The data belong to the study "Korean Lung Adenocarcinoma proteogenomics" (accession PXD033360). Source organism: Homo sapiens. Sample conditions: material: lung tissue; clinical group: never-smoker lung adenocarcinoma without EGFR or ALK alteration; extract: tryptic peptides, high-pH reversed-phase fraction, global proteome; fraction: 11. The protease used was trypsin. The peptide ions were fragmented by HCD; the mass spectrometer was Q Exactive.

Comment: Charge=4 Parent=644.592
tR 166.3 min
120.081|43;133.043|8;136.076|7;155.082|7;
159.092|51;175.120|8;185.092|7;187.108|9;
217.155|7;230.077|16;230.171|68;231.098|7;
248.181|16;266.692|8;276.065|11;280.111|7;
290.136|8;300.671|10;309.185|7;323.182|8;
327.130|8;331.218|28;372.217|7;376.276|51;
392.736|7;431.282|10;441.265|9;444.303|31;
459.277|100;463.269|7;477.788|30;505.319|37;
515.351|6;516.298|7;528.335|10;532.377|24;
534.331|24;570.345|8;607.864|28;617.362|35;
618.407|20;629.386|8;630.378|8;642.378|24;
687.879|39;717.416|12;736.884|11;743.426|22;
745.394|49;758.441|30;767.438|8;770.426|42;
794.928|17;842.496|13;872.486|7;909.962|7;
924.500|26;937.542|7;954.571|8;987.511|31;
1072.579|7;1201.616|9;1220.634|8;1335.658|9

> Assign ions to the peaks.
120.081 [imm(F)], 133.043 [imm(C(cam))], 159.092 [imm(W)], 230.077 [ND internal], 230.171 [cleaved tag], 266.692 [y2++], 276.065 [DC[+57.0215] internal], 331.218 [b1], 376.276 [y1], 392.736 [y4++], 431.282 [a2], 441.265 [b2-H2O], 459.277 [b2], 477.788 [y6++], 515.351 [y2-NH3], 532.377 [y2], 534.331 [y7++], 607.864 [y8++], 617.362 [a3], 630.378 [y3-NH3], 687.879 [y9++], 736.884 [y10-NH3++], 745.394 [y10++], 758.441 [b4], 767.438 [y4-NH3], 794.928 [y11++], 872.486 [b5], 937.542 [y6-NH3], 954.571 [y6], 987.511 [b6], 1201.616 [b8]

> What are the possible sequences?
{"[+229.1629]-TQWLNDVDC[+57.0215]FLGLHDRK[+229.1629]": "secure, 99%"}

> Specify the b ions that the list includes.
b1, b2, b4, b5, b6 and b8.

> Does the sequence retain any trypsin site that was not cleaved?
Number missed: 1, directly after R16.